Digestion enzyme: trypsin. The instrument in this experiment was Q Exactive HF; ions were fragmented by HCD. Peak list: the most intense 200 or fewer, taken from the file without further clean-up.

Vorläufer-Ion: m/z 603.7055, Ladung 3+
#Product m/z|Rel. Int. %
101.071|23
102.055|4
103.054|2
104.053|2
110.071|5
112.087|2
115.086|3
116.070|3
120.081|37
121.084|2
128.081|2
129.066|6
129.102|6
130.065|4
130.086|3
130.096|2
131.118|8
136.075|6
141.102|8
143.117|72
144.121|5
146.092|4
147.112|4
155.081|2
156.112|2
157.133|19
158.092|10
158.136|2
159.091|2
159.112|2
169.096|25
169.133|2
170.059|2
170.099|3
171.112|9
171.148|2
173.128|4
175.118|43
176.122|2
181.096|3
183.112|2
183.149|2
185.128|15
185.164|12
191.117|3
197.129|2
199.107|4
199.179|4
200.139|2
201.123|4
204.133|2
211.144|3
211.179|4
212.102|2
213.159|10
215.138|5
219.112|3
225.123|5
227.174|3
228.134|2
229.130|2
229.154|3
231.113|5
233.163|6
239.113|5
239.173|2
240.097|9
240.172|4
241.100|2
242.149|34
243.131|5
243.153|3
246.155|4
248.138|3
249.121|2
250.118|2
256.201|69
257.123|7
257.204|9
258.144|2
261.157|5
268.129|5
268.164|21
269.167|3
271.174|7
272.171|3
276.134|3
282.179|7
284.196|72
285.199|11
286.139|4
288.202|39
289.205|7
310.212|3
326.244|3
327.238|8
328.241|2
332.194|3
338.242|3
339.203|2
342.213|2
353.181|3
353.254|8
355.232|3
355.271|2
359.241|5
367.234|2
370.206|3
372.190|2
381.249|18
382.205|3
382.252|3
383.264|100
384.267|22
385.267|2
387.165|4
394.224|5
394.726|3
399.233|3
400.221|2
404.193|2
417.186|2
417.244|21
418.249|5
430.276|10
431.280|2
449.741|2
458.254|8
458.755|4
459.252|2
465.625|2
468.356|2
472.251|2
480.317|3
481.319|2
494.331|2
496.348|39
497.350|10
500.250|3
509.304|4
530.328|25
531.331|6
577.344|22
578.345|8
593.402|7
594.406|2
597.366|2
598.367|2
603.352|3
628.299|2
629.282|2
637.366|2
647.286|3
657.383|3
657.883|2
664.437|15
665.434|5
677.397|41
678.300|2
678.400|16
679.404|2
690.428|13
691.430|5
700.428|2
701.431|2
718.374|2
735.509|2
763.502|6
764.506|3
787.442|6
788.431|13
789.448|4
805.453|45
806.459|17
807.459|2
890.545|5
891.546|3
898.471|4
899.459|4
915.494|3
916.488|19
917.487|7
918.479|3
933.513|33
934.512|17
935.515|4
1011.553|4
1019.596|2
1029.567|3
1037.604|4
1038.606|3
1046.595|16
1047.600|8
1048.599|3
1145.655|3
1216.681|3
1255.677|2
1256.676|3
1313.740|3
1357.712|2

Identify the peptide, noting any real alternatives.
[+57.0215]-LLVLPAVLQQFIELR, probable

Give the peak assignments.
383.264 b3+ | 284.196 b2+ | 143.117 a1+ | 256.201 a2+ | 805.453 y6+ | 175.118 y1+ | 677.397 y5+ | 496.348 b4+ | 288.202 y2+ | 120.081 imm(F) | 242.149 int(LQ) | 933.513 y7+ | 169.096 int(PA) | 530.328 y4+ | 101.071 imm(Q) | 384.267 b3+ isotope | 268.164 int(PAV) | 417.244 y3+ | 916.488 y7-NH3+ | 381.249 int(VLPA) | 806.459 y6+ isotope | 934.512 y7+ isotope | 678.400 y5+ isotope | 1046.595 y8+ | 664.437 b6+ | 788.431 y6-NH3+ | 185.164 int(LV-CO) | 285.199 b2+ isotope | 158.092 y1-NH3+ | 497.350 b4+ isotope | 213.159 int(LV) | 171.112 b1+ | 257.204 a2+ isotope | 458.254 y7-H2O++ | 1047.600 y8+ isotope | 141.102 int(PA-CO) | 282.179 int(LPA) | 593.402 b5+ | 289.205 y2+ isotope | 257.123 int(QQ) | 271.174 y2-NH3+ | 917.487 y7-NH3+ isotope | 763.502 b7+ | 233.163 int(FI-CO) | 787.442 y6-H2O+ | 531.331 y4+ isotope | 261.157 int(FI) | 144.121 a1+ isotope | 215.138 int(IE-CO) | 394.224 y6-H2O++ | 225.123 int(IE-H2O) | 243.131 int(IE) | 665.434 b6+ isotope | 418.249 y3+ isotope | 935.515 y7+ 2nd isotope | 509.304 y13+++ | 458.755 y7-H2O++ isotope | 102.055 imm(E) | 1048.599 y8+ 2nd isotope | 276.134 int(QF) | 764.506 b7+ isotope | 382.252 int(VLPA) isotope | 1029.567 y8-NH3+ | 915.494 y7-H2O+ | 399.233 y3-H2O+ | 1145.655 y9+ | 370.206 int(LQQ) | 243.153 int(LQ) isotope | 211.144 int(LP) | 269.167 int(PAV) isotope | 310.212 int(VLP) | 170.099 int(PA) isotope | 394.726 y6-H2O++ isotope | 326.244 int(LVL) | 657.383 y11++ | 248.138 int(QF-CO) | 121.084 imm(F) isotope | 176.122 y1+ isotope | 679.404 y5+ 2nd isotope | 735.509 a7+ | 807.459 y6+ 2nd isotope | 657.883 y11++ isotope | 183.149 int(LP-CO) | 385.267 b3+ 2nd isotope | 229.130 int(QQ-CO) | 112.087 imm(R-NH3) | 468.356 a4+ | 637.366 int(PAVLQQ) | 594.406 b5+ isotope | 355.271 a3+ | 404.193 int(QQF) | 400.221 y3-NH3+ | 339.203 y5++ | 459.252 y7-H2O++ 2nd isotope